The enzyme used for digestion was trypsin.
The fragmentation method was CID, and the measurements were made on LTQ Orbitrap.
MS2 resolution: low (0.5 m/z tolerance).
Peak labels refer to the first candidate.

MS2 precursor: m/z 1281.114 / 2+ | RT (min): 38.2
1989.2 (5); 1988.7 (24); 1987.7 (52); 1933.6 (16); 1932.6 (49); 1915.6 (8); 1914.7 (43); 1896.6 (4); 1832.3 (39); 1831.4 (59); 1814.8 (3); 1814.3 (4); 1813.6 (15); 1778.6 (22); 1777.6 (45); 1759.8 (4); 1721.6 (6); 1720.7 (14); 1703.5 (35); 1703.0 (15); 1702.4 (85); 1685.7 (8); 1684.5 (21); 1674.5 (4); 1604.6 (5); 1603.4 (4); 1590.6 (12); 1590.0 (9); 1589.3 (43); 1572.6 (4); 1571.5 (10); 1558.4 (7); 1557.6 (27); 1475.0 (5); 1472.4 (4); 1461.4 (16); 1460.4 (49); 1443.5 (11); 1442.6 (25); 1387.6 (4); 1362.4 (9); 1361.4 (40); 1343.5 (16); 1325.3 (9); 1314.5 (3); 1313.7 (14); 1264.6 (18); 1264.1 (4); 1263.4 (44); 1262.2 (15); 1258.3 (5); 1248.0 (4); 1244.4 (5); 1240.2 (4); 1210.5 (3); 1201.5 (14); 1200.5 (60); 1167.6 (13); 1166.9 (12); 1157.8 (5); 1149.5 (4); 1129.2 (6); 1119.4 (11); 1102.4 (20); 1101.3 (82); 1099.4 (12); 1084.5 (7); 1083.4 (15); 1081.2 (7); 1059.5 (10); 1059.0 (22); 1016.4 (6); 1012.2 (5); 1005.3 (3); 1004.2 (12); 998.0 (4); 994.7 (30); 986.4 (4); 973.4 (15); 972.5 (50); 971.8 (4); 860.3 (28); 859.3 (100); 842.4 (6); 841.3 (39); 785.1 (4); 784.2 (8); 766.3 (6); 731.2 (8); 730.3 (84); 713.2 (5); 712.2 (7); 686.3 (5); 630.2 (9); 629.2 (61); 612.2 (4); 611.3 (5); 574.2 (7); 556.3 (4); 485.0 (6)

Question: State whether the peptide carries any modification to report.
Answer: No, nothing to report.

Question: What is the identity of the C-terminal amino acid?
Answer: Lysine, written K.

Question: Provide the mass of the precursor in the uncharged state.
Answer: Applying (m/z − 1.00728) × 2 yields 2560.213 Da.

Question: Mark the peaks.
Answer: 629.2 -> y6; 730.3 -> y7 +T; 859.3 -> y8 +E; 972.5 -> y9 +I; 1101.3 -> y10 +E; 1200.5 -> y11 +V; 1313.7 -> y12 +I; 1442.6 -> y13 +E; 1557.6 -> y14 +D; 1720.7 -> y15 +Y; 1777.6 -> y16 +G; 1987.7 -> y18 +PI; 994.7 -> y18(2+); 1059.0 -> y19(2+) +E; 1166.9 -> y21(2+) +TD; 574.2 -> b5; 784.2 -> b7 +PI; 841.3 -> b8 +G; 1004.2 -> b9 +Y; 1119.4 -> b10 +D; 1361.4 -> b12 +EI; 1460.4 -> b13 +V; 1589.3 -> b14 +E; 1702.4 -> b15 +I; 1831.4 -> b16 +E; 1932.6 -> b17 +T; 712.2 -> y7-H2O; 1083.4 -> y10-H2O; 1759.8 -> y16-H2O; 766.3 -> b7-H2O; 986.4 -> b9-H2O; 1343.5 -> b12-H2O; 1571.5 -> b14-H2O; 1684.5 -> b15-H2O; 1813.6 -> b16-H2O; 1914.7 -> b17-H2O; 630.2 -> y6 M+1; 731.2 -> y7 M+1; 785.1 -> b7 M+1; 842.4 -> b8 M+1; 860.3 -> y8 M+1; 973.4 -> y9 M+1; 1005.3 -> b9 M+1; 1084.5 -> y10-H2O M+1; 1102.4 -> y10 M+1; 1201.5 -> y11 M+1; 1314.5 -> y12 M+1; 1362.4 -> b12 M+1; 1443.5 -> y13 M+1; 1461.4 -> b13 M+1; 1558.4 -> y14 M+1; 1572.6 -> b14-H2O M+1; 1685.7 -> b15-H2O M+1; 1721.6 -> y15 M+1; 1778.6 -> y16 M+1; 1832.3 -> b16 M+1; 1915.6 -> b17-H2O M+1; 1933.6 -> b17 M+1; 1988.7 -> y18 M+1

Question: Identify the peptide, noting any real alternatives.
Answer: VETDEPIGYDEIVEIETPNGDVK - 99%

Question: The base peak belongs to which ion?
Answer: m/z 859.3 = y8; the last 8 residues (ETPNGDVK), charge 1+.

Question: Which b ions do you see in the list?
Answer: b5, b7, b8, b9, b10, b12, b13, b14, b15, b16 and b17.